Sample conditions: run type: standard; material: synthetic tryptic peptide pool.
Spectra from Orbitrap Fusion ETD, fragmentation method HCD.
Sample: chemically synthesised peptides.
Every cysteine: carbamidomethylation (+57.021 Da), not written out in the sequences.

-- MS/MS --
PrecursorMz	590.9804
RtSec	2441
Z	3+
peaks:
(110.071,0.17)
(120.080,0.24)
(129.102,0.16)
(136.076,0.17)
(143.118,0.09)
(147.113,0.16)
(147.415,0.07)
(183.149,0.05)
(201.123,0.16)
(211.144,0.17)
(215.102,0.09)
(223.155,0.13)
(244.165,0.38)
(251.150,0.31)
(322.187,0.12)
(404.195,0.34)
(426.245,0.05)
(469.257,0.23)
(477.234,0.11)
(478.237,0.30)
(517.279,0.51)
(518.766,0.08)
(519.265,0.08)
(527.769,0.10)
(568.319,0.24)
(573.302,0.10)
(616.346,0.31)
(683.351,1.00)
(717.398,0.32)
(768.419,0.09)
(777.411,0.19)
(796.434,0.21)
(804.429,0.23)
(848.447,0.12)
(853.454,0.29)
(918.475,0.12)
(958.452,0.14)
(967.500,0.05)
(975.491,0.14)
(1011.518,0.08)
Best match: HLAFVDLGNSTVICPK
Probability: 99%
Runners-up: nothing close
Modifications: only the fixed ones; Theoretical neutral mass: 1769.9134 Da; Matched intensity: 78%; Bonds covered: 14 of 15; Observed mass: 1769.919 Da
Ions assigned:
147.113 → y1
244.165 → y2
404.195 → y3
517.279 → y4
616.346 → y5
717.398 → y6
804.429 → y7
918.475 → y8
975.491 → y9
251.150 → b2
322.187 → b3
469.257 → b4
568.319 → b5
683.351 → b6
796.434 → b7
853.454 → b8
967.500 → b9
527.769 → b10 2+
129.102 → y1-H2O
518.766 → b10-H2O 2+
223.155 → a2
201.123 → internal-TV
215.102 → internal-VD
110.071 → H immonium
120.080 → F immonium
519.265 → b10-H2O 2+ iso1